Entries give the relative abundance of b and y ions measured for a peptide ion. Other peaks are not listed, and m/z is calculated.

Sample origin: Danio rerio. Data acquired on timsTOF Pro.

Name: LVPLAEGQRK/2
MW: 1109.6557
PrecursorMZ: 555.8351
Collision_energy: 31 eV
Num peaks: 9
303.2139 17 y2
310.2125 12 b3
431.2725 22 y3
488.2939 18 y4
617.3365 42 y5
688.3737 100 y6
801.4577 9 y7
898.5105 9 y8
997.5789 9 y9

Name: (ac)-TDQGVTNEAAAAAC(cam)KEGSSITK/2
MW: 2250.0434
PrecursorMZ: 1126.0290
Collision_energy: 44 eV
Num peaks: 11
444.1725 80 b4
448.2766 100 y4
535.3086 22 y5
543.2409 80 b5
592.3301 92 y6
644.2886 20 b6
721.3727 45 y7
758.3315 61 b7
1009.4983 41 y9
1029.4484 18 b10
1080.5354 88 y10

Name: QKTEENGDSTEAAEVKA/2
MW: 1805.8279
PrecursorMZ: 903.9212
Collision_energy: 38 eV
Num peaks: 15
218.1499 65 y2
317.2183 90 y3
358.2085 68 b3
446.2609 48 y4
487.2511 35 b4
517.2980 90 y5
588.3351 78 y6
616.2937 75 b5
717.3777 25 y7
818.4254 15 y8
902.3850 65 b8
905.4575 40 y9
1020.4844 42 y10
1077.5059 37 y11
1191.5488 100 y12

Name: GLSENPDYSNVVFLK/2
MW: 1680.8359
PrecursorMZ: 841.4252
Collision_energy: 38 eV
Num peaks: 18
258.1448 35 b3
260.1969 29 y2
387.1874 51 b4
407.2653 31 y3
501.2303 80 b5
506.3337 88 y4
598.2831 67 b6
605.4021 12 y5
713.3101 59 b7
719.4450 46 y6
806.4771 50 y7
876.3734 39 b8
969.5404 81 y8
1077.4484 34 b10
1084.5674 12 y9
1176.5167 29 b11
1181.6201 100 y10
1295.6631 71 y11

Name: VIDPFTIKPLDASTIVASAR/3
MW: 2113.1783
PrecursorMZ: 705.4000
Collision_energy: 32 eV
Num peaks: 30
246.1561 43 y2
308.6925 55 y6++
328.1867 37 b3
333.1881 88 y3
404.2252 56 y4
425.2395 17 b4
503.2936 47 y5
506.2973 48 b9++
600.8328 58 y12++
616.3777 73 y6
655.8714 37 b12++
664.8802 37 y13++
673.3555 43 b6
699.3874 21 b13++
717.4254 42 y7
721.4223 48 y14++
749.9113 30 b14++
771.9461 46 y15++
786.4396 10 b7
804.4574 45 y8
806.4532 20 b15++
845.4803 100 y16++
855.9875 78 b16++
875.4945 25 y9
894.0067 31 y17++
951.5202 48 y18++
990.5214 9 y10
1008.0622 32 y19++
1200.6583 8 y12
1328.7533 8 y13

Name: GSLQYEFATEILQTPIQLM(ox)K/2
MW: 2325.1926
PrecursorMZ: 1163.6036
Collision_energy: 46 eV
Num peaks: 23
258.1448 9 b3
294.1482 26 y2
386.2034 4 b4
407.2323 9 y3
535.2908 3 y4
549.2667 17 b5
648.3749 8 y5
678.3093 20 b6
745.4277 100 y6
825.3777 7 b7
846.4753 5 y7
896.4149 11 b8
974.5339 24 y8
997.4625 4 b9
1087.6180 7 y9
1126.5051 4 b10
1200.7020 1 y10
1239.5892 3 b11
1329.7446 2 y11
1352.6732 2 b12
1430.7924 3 y12
1480.7318 5 b13
1501.8295 2 y13

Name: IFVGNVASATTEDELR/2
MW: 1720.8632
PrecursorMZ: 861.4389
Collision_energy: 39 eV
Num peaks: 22
261.1598 100 b2
288.2030 19 y2
360.2282 19 b3
417.2456 27 y3
417.2496 61 b4
531.2925 64 b5
532.2725 54 y4
630.3610 37 b6
661.3151 20 y5
701.3981 14 b7
762.3629 31 y6
788.4301 54 b8
859.4672 43 b9
863.4105 32 y7
934.4476 23 y8
960.5149 8 b10
1021.4797 7 y9
1092.5167 7 y10
1190.6052 27 b12
1191.5852 21 y11
1305.6321 7 b13
1362.6495 19 y13

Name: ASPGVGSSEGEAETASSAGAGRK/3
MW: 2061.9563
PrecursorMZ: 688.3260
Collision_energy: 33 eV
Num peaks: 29
244.6506 4 y5++
256.1292 23 b3
303.2139 16 y2
360.2354 11 y3
367.2012 11 y8++
402.7198 39 y9++
412.2191 5 b5
431.2725 20 y4
453.2436 24 y10++
469.2405 9 b6
488.2939 16 y5
517.7649 19 y11++
553.2834 10 y12++
556.2725 17 b7
559.3311 23 y6
643.3046 5 b8
646.3155 29 y14++
646.3631 24 y7
710.8368 10 y15++
733.3951 52 y8
754.3528 24 y16++
797.8688 20 y17++
804.4323 23 y9
826.3795 100 y18++
875.9138 13 y19++
904.4245 52 y20++
905.4799 16 y10
952.9509 32 y21++
1105.5596 5 y12

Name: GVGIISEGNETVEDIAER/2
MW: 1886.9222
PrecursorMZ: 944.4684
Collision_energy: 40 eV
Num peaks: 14
304.1616 38 y2
327.2027 42 b4
375.1987 27 y3
440.2867 100 b5
527.3188 55 b6
603.3097 23 y5
656.3614 14 b7
713.3828 25 b8
732.3522 9 y6
932.4683 9 y8
956.4683 19 b10
1057.5160 7 b11
1061.5110 7 y9
1232.5753 23 y11

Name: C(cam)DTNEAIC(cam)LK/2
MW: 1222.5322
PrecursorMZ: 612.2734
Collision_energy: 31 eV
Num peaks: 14
260.1969 25 y2
276.0649 33 b2
377.1125 30 b3
420.2275 93 y3
491.1555 60 b4
533.3116 100 y4
604.3487 42 y5
620.1981 14 b5
691.2352 13 b6
733.3913 18 y6
804.3193 23 b7
847.4342 44 y7
948.4819 18 y8
1063.5088 6 y9

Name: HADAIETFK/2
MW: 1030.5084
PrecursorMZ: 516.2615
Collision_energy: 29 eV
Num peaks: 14
209.1033 24 b2
294.1812 68 y2
324.1302 50 b3
395.1674 88 b4
395.2289 42 y3
508.2514 85 b5
524.2715 19 y4
637.2940 100 b6
637.3555 39 y5
708.3926 12 y6
738.3417 14 b7
823.4196 69 y7
885.4101 29 b8
894.4567 92 y8

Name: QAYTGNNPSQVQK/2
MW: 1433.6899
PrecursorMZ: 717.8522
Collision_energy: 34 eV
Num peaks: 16
275.1714 66 y2
363.1663 100 b3
374.2398 55 y3
464.2140 10 b4
502.2984 22 y4
521.2354 38 b5
589.3304 13 y5
635.2784 28 b6
686.3832 14 y6
749.3213 70 b7
800.4261 47 y7
914.4690 14 y8
933.4061 34 b9
971.4905 48 y9
1072.5382 29 y10
1235.6014 10 y11

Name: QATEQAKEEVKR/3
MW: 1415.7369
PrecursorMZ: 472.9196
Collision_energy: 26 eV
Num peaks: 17
301.1506 23 b3
303.2139 24 y2
394.7349 25 y6++
402.2823 65 y3
430.1932 55 b4
430.2534 30 y7++
494.2827 42 y8++
531.3250 50 y4
558.2518 12 b5
558.8040 14 y9++
609.3279 64 y10++
629.2889 13 b6
644.8464 12 y11++
660.3675 100 y5
788.4625 41 y6
859.4996 5 y7
987.5582 43 y8